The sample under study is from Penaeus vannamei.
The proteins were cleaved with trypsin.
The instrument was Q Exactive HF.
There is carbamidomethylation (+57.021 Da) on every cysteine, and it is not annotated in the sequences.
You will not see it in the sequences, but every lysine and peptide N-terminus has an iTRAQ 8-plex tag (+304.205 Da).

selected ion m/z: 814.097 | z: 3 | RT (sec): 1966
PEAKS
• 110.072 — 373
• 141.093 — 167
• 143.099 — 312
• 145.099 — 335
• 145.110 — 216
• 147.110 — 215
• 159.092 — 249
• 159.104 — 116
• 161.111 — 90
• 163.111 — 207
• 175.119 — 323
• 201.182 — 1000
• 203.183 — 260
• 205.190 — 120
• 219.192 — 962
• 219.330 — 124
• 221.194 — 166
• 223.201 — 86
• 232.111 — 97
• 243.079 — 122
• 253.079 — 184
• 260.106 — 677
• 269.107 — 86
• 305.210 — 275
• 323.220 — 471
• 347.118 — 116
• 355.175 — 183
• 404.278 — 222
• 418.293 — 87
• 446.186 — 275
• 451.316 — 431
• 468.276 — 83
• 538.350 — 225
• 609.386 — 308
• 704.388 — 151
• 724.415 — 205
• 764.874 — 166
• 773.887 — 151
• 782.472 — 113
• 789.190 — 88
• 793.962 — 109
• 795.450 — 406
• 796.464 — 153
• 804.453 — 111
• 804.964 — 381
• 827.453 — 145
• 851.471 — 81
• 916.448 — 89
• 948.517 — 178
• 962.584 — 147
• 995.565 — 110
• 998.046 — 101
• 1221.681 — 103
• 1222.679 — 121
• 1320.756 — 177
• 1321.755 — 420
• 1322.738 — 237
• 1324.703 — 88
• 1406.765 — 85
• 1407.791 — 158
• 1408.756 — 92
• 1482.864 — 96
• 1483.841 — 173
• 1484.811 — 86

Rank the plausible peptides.
#1 VCWVGHDSSLTVADASK | almost certain

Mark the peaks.
ion	m/z
y1	451.316
y2	538.350
y3	609.386
y4	724.415
y5	795.450
y7	995.565
b1	404.278
b11++	773.887
b14++	916.448
b11-H2O++	764.874
internal-CWV	446.186
imm(H)	110.072
imm(W)	159.092
tag ion	305.210

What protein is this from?
Actin-related protein 2/3 complex subunit (C7M84_002314, A0A3R7N738), residues 222 to 238.

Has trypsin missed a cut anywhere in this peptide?
None.

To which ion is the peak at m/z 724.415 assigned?
The identity of the m/z 724.415 peak is y4: the last 4 residues (DASK), charge 1+.

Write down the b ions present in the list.
b1, b11 and b14.